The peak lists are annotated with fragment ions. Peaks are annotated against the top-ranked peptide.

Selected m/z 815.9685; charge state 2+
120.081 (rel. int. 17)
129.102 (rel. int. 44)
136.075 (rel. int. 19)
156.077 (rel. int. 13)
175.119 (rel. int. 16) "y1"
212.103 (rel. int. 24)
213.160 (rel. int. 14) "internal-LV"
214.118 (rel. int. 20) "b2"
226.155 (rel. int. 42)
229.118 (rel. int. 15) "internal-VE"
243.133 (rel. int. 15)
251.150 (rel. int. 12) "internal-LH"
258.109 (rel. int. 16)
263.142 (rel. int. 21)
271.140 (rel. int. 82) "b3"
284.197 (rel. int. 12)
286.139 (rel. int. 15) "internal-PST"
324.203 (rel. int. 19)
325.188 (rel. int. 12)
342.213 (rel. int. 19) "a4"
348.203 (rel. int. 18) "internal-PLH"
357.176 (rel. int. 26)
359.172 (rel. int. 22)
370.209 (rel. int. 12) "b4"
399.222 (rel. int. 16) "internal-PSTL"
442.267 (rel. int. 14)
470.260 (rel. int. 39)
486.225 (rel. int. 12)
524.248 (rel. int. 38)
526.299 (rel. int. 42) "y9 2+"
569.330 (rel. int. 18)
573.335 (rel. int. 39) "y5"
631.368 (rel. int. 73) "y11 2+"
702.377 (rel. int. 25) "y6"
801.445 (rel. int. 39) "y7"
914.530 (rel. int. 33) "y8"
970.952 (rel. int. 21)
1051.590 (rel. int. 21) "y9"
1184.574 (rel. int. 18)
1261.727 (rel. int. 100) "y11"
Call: VNGVPLHLVEPSTLR - almost certain, 99%
PTMs: none; Chemical formula: C73H123N21O21; Precursor error: +1.4 ppm; Share of listed intensity explained: 57%; Bond coverage: 9 of 14; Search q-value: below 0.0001; Protein: Small ribosomal subunit protein uS9 (NEMVEDRAFT_v1g245162, A7SGN4); Residues: 29-43; Taxon: Nematostella vectensis; Order not shown by the fragments: V1-N2, P5-L6, P11-L14

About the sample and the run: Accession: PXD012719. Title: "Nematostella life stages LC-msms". The sample was obtained from Nematostella vectensis. Peptides were produced with trypsin as the protease. The mass spectrometer used was Q Exactive, with HCD as the fragmentation method.